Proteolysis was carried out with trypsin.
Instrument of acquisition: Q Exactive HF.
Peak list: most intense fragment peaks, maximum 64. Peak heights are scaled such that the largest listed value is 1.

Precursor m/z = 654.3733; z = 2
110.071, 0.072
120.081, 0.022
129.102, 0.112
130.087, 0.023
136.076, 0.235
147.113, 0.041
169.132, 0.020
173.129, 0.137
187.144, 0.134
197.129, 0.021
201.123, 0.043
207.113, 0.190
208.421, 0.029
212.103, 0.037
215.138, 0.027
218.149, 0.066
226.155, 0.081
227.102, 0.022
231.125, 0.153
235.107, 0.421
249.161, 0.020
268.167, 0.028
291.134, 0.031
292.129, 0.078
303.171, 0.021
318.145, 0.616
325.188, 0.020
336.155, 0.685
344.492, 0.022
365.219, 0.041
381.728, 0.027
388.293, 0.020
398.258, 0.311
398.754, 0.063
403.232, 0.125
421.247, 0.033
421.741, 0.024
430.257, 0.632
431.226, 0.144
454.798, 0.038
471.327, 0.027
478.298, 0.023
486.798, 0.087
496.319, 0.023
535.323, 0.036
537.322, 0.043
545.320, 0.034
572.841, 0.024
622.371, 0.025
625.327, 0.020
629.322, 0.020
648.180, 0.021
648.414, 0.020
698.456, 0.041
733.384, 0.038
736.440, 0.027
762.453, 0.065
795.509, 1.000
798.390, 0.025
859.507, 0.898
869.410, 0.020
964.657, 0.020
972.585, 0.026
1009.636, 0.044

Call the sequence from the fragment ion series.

The precursor's neutral mass is 1306.732 Da, given m/z 654.3733 and charge 2+.

y-ion series, C-terminus onward, starting at 19.018 (water plus a proton):
y1 147.113: +128.095 = K
y2 218.149: +71.036 = A
y3 388.293: +170.144 = K(+42.05)
y4 535.323: +147.030 = M(+15.99)
y5 648.414: +113.091 = L/I
y6 762.453: +114.039 = N
y7 859.507: +97.054 = P
y8 972.585: +113.078 = L/I
The last y ion falls 335.15 short of MH+, which corresponds to unidentified residues

b ions read from the N-terminal end; the starting point is a proton (1.007):
b2 235.107: +234.100 = a gap consistent with A + Y, or F + S, or H + P
b3 336.155: +101.048 = T

Putting the steps together: (234.100 Da)TLPNLM[Oxidation]K[Trimethyl]AK. This is not a full sequence. L = Leu or Ile.

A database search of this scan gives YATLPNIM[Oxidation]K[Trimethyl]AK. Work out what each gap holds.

234.100: YA, 234.100 by calculation
Calculated mass 1306.732 Da; observed 1306.732 Da.

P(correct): 90%
Fragment assignments: {"y1+": 147.113, "y2+": 218.149, "y3+": 388.293, "y4+": 535.323, "y5+": 648.414, "y6+": 762.453, "y6++": 381.728, "y7+": 859.507, "y7++": 430.257, "y8+": 972.585, "y8++": 486.798, "y9++": 537.322, "y10++": 572.841, "b2+": 235.107, "b3+": 336.155, "y1-H2O+": 129.102, "y1-NH3+": 130.087, "y2-NH3+": 201.123, "y4-CH4SO+": 471.327, "y6-CH4SO+": 698.456, "y7-CH4SO+": 795.509, "y7-CH4SO++": 398.258, "y7-NH3++": 421.741, "y8-CH4SO++": 454.798, "y9-CH4SO+": 1009.636, "b3-H2O+": 318.145, "b4-H2O+": 431.226, "a2+": 207.113, "precursor-CH4SO++": 622.371, "int TL-CO": 187.144, "int TL-H2O": 197.129, "int PN": 212.103, "int TL": 215.138, "int LPN": 325.188, "immonium Y": 136.076}